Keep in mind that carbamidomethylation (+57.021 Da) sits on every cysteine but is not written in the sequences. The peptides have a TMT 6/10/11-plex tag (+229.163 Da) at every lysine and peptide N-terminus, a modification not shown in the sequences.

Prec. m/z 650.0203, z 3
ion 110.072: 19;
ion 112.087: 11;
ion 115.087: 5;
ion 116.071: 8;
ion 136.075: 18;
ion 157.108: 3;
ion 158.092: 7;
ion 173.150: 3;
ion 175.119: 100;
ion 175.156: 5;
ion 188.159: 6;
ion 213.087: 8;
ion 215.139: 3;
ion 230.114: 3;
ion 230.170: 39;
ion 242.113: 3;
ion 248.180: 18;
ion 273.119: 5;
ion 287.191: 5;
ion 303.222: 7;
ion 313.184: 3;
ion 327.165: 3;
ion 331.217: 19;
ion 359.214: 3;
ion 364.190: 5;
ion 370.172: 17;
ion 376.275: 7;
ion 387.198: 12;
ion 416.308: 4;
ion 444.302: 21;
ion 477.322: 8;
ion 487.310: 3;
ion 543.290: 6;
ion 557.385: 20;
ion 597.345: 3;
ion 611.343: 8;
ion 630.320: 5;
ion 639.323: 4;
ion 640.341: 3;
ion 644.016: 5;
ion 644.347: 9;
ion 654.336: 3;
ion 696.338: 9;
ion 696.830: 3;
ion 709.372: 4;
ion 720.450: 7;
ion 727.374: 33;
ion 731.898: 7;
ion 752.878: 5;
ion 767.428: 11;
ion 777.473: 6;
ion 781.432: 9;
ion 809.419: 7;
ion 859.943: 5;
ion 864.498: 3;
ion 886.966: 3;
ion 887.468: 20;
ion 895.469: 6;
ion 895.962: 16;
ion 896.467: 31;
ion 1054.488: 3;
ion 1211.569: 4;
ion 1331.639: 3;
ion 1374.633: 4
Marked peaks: 175.119 (y1), 387.198 (y3), 543.290 (y5), 630.320 (y6), 727.374 (y7), 364.190 (y7^2), 696.338 (y13^2), 752.878 (y14^2), 809.419 (y15^2), 331.217 (b1), 444.302 (b2), 557.385 (b3), 720.450 (b4), 864.498 (b6), 611.343 (b9^2), 731.898 (b12^2), 781.432 (b13^2), 887.468 (b15^2), 157.108 (y1-18), 158.092 (y1-17), 273.119 (y2-17), 370.172 (y3-17), 1211.569 (y12-17), 1374.633 (y13-17), 303.222 (a1), 416.308 (a2), 644.016 (parent-18^3), 644.347 (parent-17^3), 213.087 (internal PD), 242.113 (internal PSG), 112.087 (immonium R-17), 136.075 (immonium Y), 230.170 (whole tag)
First choice: TIIYSGNSRPSGVPDR (0.60); TIIYGNSSRPSGVPDR (0.20); TIIYGSSNRPSGVPDR (0.10)
More than one sequence is compatible with the scan.
Neutral mass: 1947.039 Da

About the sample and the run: Species of origin: Bos taurus. Sample details: material: serum. Digested with trypsin. Run on Q Exactive.